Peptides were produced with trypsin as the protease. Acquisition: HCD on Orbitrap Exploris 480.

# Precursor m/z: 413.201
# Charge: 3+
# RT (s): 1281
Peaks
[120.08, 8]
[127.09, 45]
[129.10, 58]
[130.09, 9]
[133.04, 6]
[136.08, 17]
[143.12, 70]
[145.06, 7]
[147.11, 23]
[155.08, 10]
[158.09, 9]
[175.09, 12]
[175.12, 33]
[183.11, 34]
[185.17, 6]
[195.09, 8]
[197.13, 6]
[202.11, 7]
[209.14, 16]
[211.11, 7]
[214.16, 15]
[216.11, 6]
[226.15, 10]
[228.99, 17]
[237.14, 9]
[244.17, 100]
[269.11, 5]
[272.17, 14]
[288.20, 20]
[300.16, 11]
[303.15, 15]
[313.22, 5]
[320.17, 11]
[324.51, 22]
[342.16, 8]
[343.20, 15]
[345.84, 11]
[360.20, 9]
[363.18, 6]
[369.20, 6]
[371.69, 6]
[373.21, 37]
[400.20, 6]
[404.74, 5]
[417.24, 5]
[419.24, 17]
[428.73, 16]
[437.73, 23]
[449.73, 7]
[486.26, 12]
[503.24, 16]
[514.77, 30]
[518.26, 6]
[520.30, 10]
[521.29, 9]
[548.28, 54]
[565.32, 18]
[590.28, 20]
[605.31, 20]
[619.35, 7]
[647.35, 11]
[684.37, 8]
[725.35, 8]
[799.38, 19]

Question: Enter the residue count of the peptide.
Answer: Peptide length = 11 residues.

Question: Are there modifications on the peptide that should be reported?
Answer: Nope.

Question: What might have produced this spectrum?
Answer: AMHVGHGEFPR [secure]

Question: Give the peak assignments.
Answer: y1 (175.12); y2 (272.17); y3 (419.24); y4 (548.28); y5 (605.31); y6 2+ (371.69); y7 (799.38); y7 2+ (400.20); y8 2+ (449.73); y8 3+ (300.16); y9 2+ (518.26); y9 3+ (345.84); y1-NH3 (158.09); a2 (175.09); imm(F) (120.08)